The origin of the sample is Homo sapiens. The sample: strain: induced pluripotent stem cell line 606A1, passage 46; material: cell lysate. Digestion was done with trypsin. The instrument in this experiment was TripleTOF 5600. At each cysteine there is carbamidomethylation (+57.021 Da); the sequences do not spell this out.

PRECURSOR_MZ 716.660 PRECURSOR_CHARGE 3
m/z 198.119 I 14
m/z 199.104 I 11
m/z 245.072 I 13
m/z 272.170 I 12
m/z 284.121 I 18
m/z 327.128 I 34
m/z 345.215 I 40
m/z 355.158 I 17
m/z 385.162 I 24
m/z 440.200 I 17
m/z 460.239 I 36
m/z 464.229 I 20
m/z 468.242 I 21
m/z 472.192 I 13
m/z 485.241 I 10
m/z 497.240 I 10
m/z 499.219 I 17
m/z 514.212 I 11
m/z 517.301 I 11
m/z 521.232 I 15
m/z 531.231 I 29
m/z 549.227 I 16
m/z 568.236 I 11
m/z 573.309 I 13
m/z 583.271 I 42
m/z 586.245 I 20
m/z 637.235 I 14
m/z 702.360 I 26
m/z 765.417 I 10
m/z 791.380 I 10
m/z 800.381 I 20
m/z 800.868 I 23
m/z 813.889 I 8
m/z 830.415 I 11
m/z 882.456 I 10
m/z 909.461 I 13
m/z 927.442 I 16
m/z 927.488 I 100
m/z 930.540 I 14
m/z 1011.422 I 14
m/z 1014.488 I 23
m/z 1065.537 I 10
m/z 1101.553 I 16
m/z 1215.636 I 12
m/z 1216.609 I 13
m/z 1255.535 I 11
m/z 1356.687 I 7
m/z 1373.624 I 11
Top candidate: SSCTLPEGTNSSPQEIDPTK
Estimated confidence: 90%
Alternative assignments: nothing close
Modified residues: only the fixed ones
Bond coverage: 7 of 19
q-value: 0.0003
From protein: Transmembrane 9 superfamily member 4 (TM9SF4, Q92544)
Residues: 225-244
Taxon: Homo sapiens
Neutral mass: 2146.958 Da
Residues whose order the peaks leave open: S1-L5, P6-N10, E15-I16, P18-K20
Assigned peaks: 345.22 [y3]; 460.24 [y4]; 702.36 [y6]; 830.42 [y7]; 927.49 [y8]; 1101.55 [y10]; 800.38 [y15(2+)]; 549.23 [b5]; 909.46 [y8-H2O]; 791.38 [y15-H2O(2+)]; 531.23 [b5-H2O]; 468.24 [internal PQEI]; 583.27 [internal PQEID]; 586.25 [internal PEGTNS]